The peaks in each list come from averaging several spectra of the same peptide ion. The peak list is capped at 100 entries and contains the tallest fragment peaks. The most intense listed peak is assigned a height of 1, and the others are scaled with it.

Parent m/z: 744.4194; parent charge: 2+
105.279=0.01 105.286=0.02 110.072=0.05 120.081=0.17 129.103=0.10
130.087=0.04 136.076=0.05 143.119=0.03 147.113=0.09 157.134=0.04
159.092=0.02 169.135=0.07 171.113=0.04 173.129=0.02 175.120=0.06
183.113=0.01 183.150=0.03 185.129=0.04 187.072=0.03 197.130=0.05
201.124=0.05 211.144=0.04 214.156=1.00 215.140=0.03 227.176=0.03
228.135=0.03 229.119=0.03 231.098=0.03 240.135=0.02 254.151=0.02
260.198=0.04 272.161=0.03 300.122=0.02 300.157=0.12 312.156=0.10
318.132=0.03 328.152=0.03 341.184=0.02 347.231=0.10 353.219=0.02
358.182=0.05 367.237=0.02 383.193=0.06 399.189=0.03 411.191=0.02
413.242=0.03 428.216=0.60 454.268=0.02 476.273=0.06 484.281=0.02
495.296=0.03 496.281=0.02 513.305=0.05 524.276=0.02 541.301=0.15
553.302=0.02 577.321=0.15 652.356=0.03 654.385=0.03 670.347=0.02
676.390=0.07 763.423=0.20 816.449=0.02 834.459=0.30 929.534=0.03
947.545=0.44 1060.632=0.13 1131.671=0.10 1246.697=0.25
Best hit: [Carbamidomethyl]-ALDAIIASVTESLK
How sure: leaning
Also possible: ALD[Carbamidomethyl]AIIASVTESLK [doubtful]
Too few site-determining ions to place the modification firmly.
Protein match: DNA-binding protein HU-beta (hupB, P0ACF4); Residues: 24-37
Explained peaks (first sequence): 147.11 = y1 | 260.20 = y2 | 347.23 = y3 | 476.27 = y4 | 577.32 = y5 | 676.39 = y6 | 763.42 = y7 | 834.46 = y8 | 947.55 = y9 | 1060.63 = y10 | 1131.67 = y11 | 1246.70 = y12 | 428.22 = b4 | 541.30 = b5 | 654.39 = b6 | 129.10 = y1-H2O | 130.09 = y1-NH3 | 816.45 = y8-H2O | 929.53 = y9-H2O | 214.16 = a2 | 513.31 = a5 | 157.13 = int. AI-CO | 173.13 = int. VT-CO | 183.11 = int. VT-H2O | 185.13 = int. AI | 187.07 = int. DA | 201.12 = int. VT | 227.18 = int. II | 229.12 = int. LD | 231.10 = int. TE | 254.15 = int. IAS-H2O | 272.16 = int. IAS | 300.12 = int. TES-H2O | 300.16 = int. LDA | 318.13 = int. TES | 413.24 = int. LDAI

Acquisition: Taxonomy: Escherichia coli. Fragmentation by HCD.